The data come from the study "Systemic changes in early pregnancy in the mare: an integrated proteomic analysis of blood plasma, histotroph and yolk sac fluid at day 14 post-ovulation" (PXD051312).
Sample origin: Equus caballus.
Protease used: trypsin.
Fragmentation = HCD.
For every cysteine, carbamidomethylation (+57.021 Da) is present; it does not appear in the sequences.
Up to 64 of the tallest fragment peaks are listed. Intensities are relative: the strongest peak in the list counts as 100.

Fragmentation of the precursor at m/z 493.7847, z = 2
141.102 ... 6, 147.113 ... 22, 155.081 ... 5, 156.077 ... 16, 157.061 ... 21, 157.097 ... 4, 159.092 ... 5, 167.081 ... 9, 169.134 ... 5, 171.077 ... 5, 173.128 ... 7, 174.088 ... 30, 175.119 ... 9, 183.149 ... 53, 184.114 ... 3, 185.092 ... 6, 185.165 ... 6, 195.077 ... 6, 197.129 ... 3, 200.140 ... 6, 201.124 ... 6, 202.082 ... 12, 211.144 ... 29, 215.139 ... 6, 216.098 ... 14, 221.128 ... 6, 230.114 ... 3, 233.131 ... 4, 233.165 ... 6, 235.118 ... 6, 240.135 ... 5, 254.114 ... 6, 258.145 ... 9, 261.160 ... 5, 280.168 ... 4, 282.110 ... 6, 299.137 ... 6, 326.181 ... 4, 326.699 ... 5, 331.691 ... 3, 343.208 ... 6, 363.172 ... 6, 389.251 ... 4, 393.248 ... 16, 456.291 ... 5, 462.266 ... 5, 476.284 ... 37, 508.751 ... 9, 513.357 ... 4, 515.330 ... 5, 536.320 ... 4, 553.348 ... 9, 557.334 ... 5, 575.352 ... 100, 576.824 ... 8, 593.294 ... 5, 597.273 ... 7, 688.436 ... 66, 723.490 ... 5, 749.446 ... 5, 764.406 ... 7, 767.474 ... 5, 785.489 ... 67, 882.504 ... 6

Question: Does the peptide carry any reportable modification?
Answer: No reportable modification.

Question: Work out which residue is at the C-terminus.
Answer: Threonine [T].

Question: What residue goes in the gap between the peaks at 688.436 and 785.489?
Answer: Gap of 97.053 observed, consistent with residue mass 97.053 for proline (P).

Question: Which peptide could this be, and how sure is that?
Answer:
  NSPLVSRLT (0.99)

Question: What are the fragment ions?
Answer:
* 157.097 = int SP-CO
* 167.081 = int SP-H2O
* 174.088 = a2
* 183.149 = int PL-CO
* 185.092 = int SP
* 202.082 = b2
* 211.144 = int PL
* 215.139 = y2-H2O
* 282.110 = b3-NH3
* 299.137 = b3
* 343.208 = int VSR
* 389.251 = y3
* 393.248 = y7²⁺
* 456.291 = int LVSR
* 476.284 = y4
* 553.348 = int PLVSR
* 575.352 = y5
* 688.436 = y6
* 767.474 = y7-H2O
* 785.489 = y7

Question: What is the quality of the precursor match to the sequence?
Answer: The m/z should be 493.7851 in theory, so the error is -0.8 ppm.

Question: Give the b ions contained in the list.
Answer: b2 and b3.

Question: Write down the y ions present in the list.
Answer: y3, y4, y5, y6 and y7.

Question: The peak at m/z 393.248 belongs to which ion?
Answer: For m/z 393.248, the assignment is y7²⁺: the last 7 residues (PLVSRLT), charge 2+.